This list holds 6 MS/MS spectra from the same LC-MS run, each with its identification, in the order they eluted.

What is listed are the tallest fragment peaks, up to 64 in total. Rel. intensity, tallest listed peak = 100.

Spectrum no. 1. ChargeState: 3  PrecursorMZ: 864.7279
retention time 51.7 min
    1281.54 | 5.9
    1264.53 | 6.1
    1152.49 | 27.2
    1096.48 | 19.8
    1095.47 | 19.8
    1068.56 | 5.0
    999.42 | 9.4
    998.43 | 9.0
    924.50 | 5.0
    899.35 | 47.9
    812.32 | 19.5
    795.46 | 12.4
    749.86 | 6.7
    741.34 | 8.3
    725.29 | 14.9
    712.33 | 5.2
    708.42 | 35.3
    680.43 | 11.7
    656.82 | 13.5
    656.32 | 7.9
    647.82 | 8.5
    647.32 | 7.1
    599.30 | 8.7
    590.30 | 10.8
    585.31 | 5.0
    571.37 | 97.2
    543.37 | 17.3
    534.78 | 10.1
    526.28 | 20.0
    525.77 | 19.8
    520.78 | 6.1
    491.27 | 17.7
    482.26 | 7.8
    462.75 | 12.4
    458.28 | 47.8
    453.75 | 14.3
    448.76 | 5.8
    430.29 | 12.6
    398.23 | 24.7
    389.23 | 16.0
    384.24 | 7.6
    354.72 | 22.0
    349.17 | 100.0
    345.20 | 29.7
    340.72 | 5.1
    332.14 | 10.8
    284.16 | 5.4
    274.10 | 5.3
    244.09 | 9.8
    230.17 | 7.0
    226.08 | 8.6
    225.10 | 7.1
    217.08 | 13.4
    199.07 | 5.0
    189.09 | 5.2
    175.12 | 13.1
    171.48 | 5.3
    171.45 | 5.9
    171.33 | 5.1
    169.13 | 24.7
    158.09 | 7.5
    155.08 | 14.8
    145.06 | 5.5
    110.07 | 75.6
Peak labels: {"175.12": "y1 +R", "349.17": "y2 +C[+71.0371]", "725.29": "y6", "812.32": "y7 +S", "899.35": "y8 +S", "998.43": "y9 +V", "1095.47": "y10 +P", "1152.49": "y11 +G", "1281.54": "y12 +E", "345.20": "b1 +[+229.1629]-D", "458.28": "b2 +L", "571.37": "b3 +L", "708.42": "b4 +H", "354.72": "b4²⁺", "795.46": "b5 +S", "398.23": "b5²⁺", "924.50": "b6 +E", "462.75": "b6²⁺", "491.27": "b7²⁺ +G", "1068.56": "b8 +S", "534.78": "b8²⁺", "599.30": "b9²⁺ +E", "656.32": "b10²⁺ +N", "158.09": "y1-NH3", "332.14": "y2-NH3", "389.23": "b5-H2O²⁺", "453.75": "b6-H2O²⁺", "482.26": "b7-H2O²⁺", "525.77": "b8-H2O²⁺", "590.30": "b9-H2O²⁺", "647.32": "b10-H2O²⁺", "712.33": "b11-NH3²⁺", "430.29": "a2", "543.37": "a3", "680.43": "a4", "145.06": "int. GS", "155.08": "int. GP", "189.09": "int. SE-CO", "199.07": "int. SE-H2O", "217.08": "int. SE", "225.10": "int. HS", "226.08": "int. EN-H2O", "244.09": "int. EN", "274.10": "int. SEG", "284.16": "int. PVS", "110.07": "imm(H)", "230.17": "tag ion", "526.28": "b8-H2O²⁺ iso1", "647.82": "b10-H2O²⁺ iso1", "999.42": "y9 iso1", "1096.48": "y10 iso1"}
Leading candidate: [+229.1629]-DLLHSEGSENEGPVSSSSSDC[+71.0371]R (confidence 90%)
Observed mass: 2591.162 Da

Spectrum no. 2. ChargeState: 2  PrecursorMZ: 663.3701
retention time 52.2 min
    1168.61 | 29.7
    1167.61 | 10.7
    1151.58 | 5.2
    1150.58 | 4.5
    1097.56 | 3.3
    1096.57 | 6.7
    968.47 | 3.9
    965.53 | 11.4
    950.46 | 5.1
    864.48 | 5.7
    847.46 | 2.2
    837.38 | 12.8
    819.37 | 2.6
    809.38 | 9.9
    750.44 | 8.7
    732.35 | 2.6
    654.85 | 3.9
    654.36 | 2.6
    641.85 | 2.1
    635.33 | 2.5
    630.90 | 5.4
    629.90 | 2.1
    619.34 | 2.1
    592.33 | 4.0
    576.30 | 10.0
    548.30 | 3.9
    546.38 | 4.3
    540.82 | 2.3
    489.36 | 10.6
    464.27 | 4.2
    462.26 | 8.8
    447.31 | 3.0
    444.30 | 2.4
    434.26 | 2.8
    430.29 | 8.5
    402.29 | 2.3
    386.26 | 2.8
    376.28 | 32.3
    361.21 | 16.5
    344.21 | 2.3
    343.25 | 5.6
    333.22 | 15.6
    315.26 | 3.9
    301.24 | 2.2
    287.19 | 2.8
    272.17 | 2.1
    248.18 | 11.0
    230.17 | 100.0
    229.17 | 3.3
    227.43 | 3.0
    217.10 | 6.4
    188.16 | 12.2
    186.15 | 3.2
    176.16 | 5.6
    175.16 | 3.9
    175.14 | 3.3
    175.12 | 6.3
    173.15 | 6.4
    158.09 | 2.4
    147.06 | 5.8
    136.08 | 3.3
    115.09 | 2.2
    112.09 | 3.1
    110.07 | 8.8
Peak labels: {"376.28": "y1 +K[+229.1629]", "489.36": "y2 +L", "750.44": "y4 +SC[+71.0371]", "864.48": "y5 +N", "965.53": "y6 +T", "361.21": "b1 +[+229.1629]-M", "462.26": "b2 +T", "576.30": "b3 +N", "837.38": "b5 +SC[+71.0371]", "950.46": "b6 +L", "847.46": "y5-NH3", "819.37": "b5-H2O", "333.22": "a1", "434.26": "a2", "548.30": "a3", "809.38": "a5", "654.36": "p-H2O²⁺", "654.85": "p-NH3²⁺", "230.17": "tag ion"}
Leading candidate: [+229.1629]-MTNSC[+71.0371]LK[+229.1629] (confidence 90%)
Observed mass: 1324.726 Da

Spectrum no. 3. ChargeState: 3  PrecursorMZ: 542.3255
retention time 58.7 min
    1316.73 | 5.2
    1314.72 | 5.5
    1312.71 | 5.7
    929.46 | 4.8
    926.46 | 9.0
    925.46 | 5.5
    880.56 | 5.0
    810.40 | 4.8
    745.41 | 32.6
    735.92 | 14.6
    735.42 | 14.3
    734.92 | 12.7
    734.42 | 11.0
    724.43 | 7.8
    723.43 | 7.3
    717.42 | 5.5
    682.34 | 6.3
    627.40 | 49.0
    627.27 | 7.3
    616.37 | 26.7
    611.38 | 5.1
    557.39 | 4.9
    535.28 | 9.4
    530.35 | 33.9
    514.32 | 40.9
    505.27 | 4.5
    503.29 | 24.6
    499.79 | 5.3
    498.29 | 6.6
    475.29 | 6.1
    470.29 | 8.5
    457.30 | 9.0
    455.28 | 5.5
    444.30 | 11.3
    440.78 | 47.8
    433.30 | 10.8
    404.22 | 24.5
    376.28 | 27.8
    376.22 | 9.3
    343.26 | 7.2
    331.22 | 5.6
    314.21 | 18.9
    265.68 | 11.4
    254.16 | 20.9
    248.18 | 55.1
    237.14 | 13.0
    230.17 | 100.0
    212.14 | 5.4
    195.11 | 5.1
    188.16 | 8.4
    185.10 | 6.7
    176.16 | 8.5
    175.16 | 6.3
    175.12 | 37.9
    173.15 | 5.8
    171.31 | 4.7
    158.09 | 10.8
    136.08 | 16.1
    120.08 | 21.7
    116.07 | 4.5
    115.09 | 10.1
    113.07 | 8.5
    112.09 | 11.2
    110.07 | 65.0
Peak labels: {"376.28": "y1 +K[+229.1629]", "433.30": "y2 +G", "530.35": "y3 +P", "265.68": "y3²⁺", "627.40": "y4 +P", "314.21": "y4²⁺", "880.56": "y6 +PR", "440.78": "y6²⁺", "611.38": "y9²⁺ +VLE", "404.22": "b1 +[+229.1629]-C[+71.0371]", "503.29": "b2 +V", "616.37": "b3 +L", "745.41": "b4 +E", "499.79": "b6²⁺ +PR", "376.22": "a1", "475.29": "a2", "717.42": "a4", "112.09": "imm(R-NH3)", "230.17": "tag ion"}
Leading candidate: [+229.1629]-C[+71.0371]VLEPRPPGK[+229.1629] (confidence 90%)
Observed mass: 1623.955 Da

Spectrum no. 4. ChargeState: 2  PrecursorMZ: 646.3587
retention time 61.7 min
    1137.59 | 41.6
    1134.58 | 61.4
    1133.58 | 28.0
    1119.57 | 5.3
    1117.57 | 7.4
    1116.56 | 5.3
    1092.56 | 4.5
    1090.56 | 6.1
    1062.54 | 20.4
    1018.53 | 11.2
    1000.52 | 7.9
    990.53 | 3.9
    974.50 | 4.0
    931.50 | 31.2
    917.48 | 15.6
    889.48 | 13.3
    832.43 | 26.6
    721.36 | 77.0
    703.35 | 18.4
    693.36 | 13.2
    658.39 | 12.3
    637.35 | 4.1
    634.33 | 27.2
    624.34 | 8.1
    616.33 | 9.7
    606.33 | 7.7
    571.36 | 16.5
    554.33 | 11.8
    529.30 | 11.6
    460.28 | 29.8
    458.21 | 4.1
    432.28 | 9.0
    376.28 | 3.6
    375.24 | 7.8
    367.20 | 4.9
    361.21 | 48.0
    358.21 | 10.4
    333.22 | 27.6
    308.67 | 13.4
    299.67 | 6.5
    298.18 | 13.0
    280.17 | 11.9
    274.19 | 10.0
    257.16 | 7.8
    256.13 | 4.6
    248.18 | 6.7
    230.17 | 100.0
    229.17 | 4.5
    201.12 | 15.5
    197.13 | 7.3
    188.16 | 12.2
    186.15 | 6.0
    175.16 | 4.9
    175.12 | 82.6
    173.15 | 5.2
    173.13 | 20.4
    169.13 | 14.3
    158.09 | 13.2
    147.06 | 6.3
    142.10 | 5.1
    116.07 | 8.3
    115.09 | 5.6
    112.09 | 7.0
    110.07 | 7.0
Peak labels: {"175.12": "y1 +R", "274.19": "y2 +V", "375.24": "y3 +T", "571.36": "y5 +PV", "658.39": "y6 +S", "832.43": "y7 +C[+71.0371]", "931.50": "y8 +V", "361.21": "b1 +[+229.1629]-M", "460.28": "b2 +V", "634.33": "b3 +C[+71.0371]", "721.36": "b4 +S", "917.48": "b6 +PV", "1018.53": "b7 +T", "158.09": "y1-NH3", "257.16": "y2-NH3", "358.21": "y3-NH3", "554.33": "y5-NH3", "703.35": "b4-H2O", "1000.52": "b7-H2O", "333.22": "a1", "432.28": "a2", "606.33": "a3", "693.36": "a4", "889.48": "a6", "990.53": "a7", "637.35": "p-H2O²⁺", "169.13": "int. PV-CO", "173.13": "int. VT-CO", "197.13": "int. PV", "201.12": "int. VT", "280.17": "int. PVT-H2O", "298.18": "int. PVT", "458.21": "int. VC[+71.0371]SP", "112.09": "imm(R-NH3)", "230.17": "tag ion"}
Leading candidate: [+229.1629]-MVC[+71.0371]SPVTVR (confidence 90%)
Observed mass: 1290.703 Da

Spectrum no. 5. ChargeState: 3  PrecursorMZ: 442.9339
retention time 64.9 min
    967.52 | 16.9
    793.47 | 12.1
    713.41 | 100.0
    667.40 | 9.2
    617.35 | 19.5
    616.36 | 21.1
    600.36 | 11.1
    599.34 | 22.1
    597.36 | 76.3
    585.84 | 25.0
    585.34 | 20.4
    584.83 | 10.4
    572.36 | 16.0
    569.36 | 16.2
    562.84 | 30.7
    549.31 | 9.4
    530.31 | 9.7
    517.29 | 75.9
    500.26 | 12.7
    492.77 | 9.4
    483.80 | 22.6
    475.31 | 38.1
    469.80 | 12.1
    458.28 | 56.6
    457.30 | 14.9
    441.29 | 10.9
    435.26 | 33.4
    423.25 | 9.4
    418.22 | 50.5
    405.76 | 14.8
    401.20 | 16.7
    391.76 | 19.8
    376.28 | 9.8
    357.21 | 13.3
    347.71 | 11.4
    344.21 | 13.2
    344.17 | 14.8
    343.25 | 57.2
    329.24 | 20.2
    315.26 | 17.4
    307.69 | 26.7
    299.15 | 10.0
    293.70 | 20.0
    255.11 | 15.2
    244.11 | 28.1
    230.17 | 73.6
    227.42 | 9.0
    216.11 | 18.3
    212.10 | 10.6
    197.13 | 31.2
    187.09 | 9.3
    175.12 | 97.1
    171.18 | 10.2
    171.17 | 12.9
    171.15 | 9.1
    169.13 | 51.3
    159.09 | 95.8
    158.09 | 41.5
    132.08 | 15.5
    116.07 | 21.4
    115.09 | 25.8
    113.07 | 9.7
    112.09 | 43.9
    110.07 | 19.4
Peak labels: {"175.12": "y1 +R", "418.22": "y3 +GW", "517.29": "y4 +V", "616.36": "y5 +V", "713.41": "y6 +P", "357.21": "y6²⁺", "435.26": "y7²⁺ +R", "492.77": "y8²⁺ +D", "343.25": "b1 +(+229.16)-L", "458.28": "b2 +D", "307.69": "b3²⁺ +R", "405.76": "b5²⁺ +PV", "483.80": "b7²⁺ +VG", "158.09": "y1-NH3", "344.17": "y2-NH3", "401.20": "y3-NH3", "500.26": "y4-NH3", "599.34": "y5-NH3", "967.52": "y8-NH3", "597.36": "b3-NH3", "347.71": "b4-NH3²⁺", "793.47": "b5-NH3", "315.26": "a1", "169.13": "int. PV-CO", "197.13": "int. PV", "216.11": "int. GW-CO", "244.11": "int. GW", "112.09": "imm(R-NH3)", "159.09": "imm(W)", "230.17": "tag ion"}
Leading candidate: (+229.16)-LDRPVVGWR (confidence 99%)
Cleavages seen: 8 of 8 | Observed mass: 1325.780 Da | Order taken from the database: none

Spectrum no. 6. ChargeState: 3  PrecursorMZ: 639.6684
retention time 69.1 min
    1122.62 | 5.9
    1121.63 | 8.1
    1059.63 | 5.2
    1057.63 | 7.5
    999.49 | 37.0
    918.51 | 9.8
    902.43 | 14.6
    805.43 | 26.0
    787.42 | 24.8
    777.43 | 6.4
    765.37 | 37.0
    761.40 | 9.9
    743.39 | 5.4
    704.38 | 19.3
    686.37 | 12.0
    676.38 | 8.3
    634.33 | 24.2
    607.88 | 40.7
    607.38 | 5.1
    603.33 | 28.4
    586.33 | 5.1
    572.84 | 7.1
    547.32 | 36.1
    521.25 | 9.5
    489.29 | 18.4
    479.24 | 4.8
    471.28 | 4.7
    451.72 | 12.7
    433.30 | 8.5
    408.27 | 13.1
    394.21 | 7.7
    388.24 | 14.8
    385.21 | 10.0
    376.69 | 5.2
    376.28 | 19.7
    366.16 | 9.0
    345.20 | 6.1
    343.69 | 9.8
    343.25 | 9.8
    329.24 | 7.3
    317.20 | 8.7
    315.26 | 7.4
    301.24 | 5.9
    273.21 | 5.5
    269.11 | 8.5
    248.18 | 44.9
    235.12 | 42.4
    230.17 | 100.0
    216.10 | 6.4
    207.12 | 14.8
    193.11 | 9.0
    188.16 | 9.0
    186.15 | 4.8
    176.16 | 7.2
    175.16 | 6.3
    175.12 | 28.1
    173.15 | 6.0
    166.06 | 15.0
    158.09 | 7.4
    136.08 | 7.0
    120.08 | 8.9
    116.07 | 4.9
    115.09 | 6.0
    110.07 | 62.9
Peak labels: {"175.12": "y1 +R", "521.25": "y4 +MSQ", "634.33": "y5 +L", "765.37": "y6 +M", "902.43": "y7 +H", "451.72": "y7²⁺", "999.49": "y8 +P", "317.20": "b1 +(+229.16)-S", "388.24": "b2 +A", "489.29": "b3 +T", "603.33": "b4 +N", "704.38": "b5 +T", "805.43": "b6 +T", "918.51": "b7 +L", "158.09": "y1-NH3", "471.28": "b3-H2O", "686.37": "b5-H2O", "787.42": "b6-H2O", "676.38": "a5", "777.43": "a6", "207.12": "int. PH-CO", "216.10": "int. TN", "235.12": "int. PH", "269.11": "int. HM", "366.16": "int. PHM", "479.24": "int. LPHM", "110.07": "imm(H)", "230.17": "tag ion"}
Leading candidate: (+229.16)-SATNTTLPHMLMSQR (confidence 99%)
Cleavages seen: 12 of 14 | Observed mass: 1915.983 Da | Order taken from the database: M12-Q14

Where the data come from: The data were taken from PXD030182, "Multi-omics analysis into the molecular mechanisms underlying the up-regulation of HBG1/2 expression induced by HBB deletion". The sample under study is from Homo sapiens. Experimental condition: strain: HUDEP2; material: cells; mixed conditions: wild type and HBB knockout. Digest: trypsin. The fragmentation method was HCD, and the measurements were made on LTQ Orbitrap.